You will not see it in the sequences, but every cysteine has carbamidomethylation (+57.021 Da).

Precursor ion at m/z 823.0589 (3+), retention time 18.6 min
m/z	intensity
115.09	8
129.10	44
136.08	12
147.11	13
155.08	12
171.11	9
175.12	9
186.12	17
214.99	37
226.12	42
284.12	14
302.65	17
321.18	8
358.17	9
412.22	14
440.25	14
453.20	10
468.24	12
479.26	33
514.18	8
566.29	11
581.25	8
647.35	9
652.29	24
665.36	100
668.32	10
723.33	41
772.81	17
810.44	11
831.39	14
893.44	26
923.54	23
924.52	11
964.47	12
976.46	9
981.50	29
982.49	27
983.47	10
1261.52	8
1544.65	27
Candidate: GKAPVTQQLPGES[Formyl]DAEYAEFSSK, 35%
Neutral mass: 2466.155 Da
Labelled peaks: 129.10 is y1-H2O+ | 136.08 is imm(Y) | 147.11 is y1+ | 186.12 is b2+ | 284.12 is int. PGE | 321.18 is y3+ | 358.17 is int. TQQ | 468.24 is y4+ | 514.18 is int. PGES[Formyl]D | 665.36 is b7-NH3+ | 668.32 is y6+ | 772.81 is y14++ | 810.44 is b8+ | 831.39 is y7+ | 923.54 is b9+ | 1261.52 is y11+ | 1544.65 is y14+

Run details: Source organism: Brachypodium distachyon. The sample: material: leaf; health: healthy; extract: co-immunoprecipitation eluate, in-gel trypsin digest. Peptides were produced with trypsin as the protease. Instrument = Q Exactive HF; fragmentation = HCD.